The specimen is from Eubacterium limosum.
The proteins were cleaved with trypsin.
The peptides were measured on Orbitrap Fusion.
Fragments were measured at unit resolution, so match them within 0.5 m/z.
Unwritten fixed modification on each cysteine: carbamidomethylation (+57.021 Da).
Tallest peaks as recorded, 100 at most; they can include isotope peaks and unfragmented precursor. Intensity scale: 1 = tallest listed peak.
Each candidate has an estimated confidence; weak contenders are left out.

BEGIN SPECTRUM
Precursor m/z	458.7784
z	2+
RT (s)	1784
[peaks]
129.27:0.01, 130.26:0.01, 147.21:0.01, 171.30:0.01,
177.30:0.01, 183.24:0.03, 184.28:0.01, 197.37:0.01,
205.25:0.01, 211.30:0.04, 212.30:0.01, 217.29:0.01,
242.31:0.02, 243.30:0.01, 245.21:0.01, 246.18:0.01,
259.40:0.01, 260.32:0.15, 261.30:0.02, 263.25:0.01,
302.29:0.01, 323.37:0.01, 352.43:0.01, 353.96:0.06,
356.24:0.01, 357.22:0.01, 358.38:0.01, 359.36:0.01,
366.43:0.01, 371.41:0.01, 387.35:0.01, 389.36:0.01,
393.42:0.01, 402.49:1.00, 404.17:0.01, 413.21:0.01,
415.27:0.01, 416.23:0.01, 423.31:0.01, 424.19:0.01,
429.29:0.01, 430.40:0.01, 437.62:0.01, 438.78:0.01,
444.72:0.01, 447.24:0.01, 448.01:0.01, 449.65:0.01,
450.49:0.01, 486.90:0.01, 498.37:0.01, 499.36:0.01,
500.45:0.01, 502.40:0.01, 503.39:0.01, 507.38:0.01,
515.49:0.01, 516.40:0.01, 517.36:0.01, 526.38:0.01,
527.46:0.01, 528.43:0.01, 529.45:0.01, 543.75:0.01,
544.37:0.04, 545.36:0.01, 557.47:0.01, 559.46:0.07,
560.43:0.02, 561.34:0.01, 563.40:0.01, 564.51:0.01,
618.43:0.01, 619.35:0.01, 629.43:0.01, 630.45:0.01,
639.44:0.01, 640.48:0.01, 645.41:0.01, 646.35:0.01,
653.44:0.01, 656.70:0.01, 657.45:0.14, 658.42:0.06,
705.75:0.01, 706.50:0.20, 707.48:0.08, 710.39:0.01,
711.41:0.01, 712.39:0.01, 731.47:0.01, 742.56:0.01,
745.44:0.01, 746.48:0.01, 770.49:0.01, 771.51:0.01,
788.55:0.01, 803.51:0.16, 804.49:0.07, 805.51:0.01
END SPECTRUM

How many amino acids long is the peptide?
8 residues long.

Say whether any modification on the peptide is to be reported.
Nope.

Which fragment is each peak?
402.49: y7^2
706.50: y6
803.51: y7
260.32: y2
657.45: b6
707.48: y6 13C
804.49: y7 13C
559.46: y5
353.96: y6^2
658.42: b6 13C
211.30: b2
183.24: a2
560.43: y5 13C

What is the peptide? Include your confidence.
IPFGLEIK (confidence 99%)

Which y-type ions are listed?
y2, y5, y6 and y7.

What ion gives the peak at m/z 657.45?
m/z 657.45 is due to b6, that is, the first 6 residues (IPFGLE), charge 1+.